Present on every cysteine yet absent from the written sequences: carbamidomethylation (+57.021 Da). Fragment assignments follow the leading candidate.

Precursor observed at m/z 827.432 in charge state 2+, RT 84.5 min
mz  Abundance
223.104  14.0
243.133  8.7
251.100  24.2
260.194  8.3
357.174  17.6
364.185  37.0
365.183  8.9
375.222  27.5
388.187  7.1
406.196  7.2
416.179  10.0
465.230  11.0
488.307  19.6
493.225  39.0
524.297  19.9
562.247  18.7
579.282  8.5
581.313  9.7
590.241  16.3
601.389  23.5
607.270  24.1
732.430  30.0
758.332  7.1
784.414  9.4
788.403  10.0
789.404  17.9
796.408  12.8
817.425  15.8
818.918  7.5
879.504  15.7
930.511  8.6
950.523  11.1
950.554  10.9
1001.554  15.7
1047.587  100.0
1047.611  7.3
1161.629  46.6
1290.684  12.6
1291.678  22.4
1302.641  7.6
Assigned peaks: 260.194 [y2 +LK] | 375.222 [y3 +D] | 488.307 [y4 +L] | 601.389 [y5 +L] | 732.430 [y6 +M] | 879.504 [y7 +F] | 950.523 [y8 +A] | 1047.587 [y9 +P] | 524.297 [y9^2+] | 1161.629 [y10 +N] | 581.313 [y10^2+] | 1290.684 [y11 +E] | 251.100 [b2 +SY] | 364.185 [b3 +L] | 493.225 [b4 +E] | 607.270 [b5 +N] | 590.241 [b5-17] | 758.332 [b7-17] | 223.104 [a2] | 465.230 [a4] | 818.918 [prec-17^2+] | 243.133 [internal LE] | 357.174 [internal LEN] | 388.187 [internal YLE-18] | 406.196 [internal YLE]
Suggested sequence: SYLENPAFMLLDLK [99%]
Mods: none | Formula: C77H120N16O22S | Intensity explained: 75% | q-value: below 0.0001 | Protein's organism: Homo sapiens

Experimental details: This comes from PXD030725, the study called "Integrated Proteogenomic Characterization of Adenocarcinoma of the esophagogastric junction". The analysed material came from Homo sapiens. Experimental condition: material: esophagogastric junction tissue. The proteins had been digested by trypsin. Instrument | autoflex.